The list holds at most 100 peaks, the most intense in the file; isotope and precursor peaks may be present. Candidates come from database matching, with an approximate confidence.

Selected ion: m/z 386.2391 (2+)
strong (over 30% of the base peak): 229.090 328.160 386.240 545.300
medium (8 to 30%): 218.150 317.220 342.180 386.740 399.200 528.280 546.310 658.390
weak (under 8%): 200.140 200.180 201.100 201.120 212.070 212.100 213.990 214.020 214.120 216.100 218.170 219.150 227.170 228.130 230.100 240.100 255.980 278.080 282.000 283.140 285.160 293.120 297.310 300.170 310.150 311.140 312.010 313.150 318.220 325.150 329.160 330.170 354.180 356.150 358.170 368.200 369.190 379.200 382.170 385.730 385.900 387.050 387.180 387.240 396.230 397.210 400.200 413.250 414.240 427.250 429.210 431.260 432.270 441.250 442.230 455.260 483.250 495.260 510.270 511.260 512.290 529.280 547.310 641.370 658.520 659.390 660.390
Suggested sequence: LINNVAK - 0.99
Formula: C34H62N10O10; Calculated mass: 770.4650 Da; Error: -1.8 ppm; Bond coverage: 5 of 6; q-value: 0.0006
Annotation:
200.140 → y2-H2O+
201.120 → y2-NH3+
214.120 → int(NV)
218.150 → y2+
317.220 → y3+
318.220 → y3+ isotope
328.160 → int(NNV)
329.160 → int(NNV) isotope
386.240 → parent++
386.740 → parent++ isotope
387.240 → parent++ 2nd isotope
399.200 → int(NNVA)
400.200 → int(NNVA) isotope
413.250 → y4-H2O+
414.240 → y4-NH3+
431.260 → y4+
455.260 → b4+
528.280 → y5-NH3+
529.280 → y5-NH3+ isotope
545.300 → y5+
641.370 → y6-NH3+
658.390 → y6+
659.390 → y6+ isotope
660.390 → y6+ 2nd isotope

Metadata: Material from Rattus norvegicus was analysed. Protease: trypsin. The instrument was Q Exactive HF-X.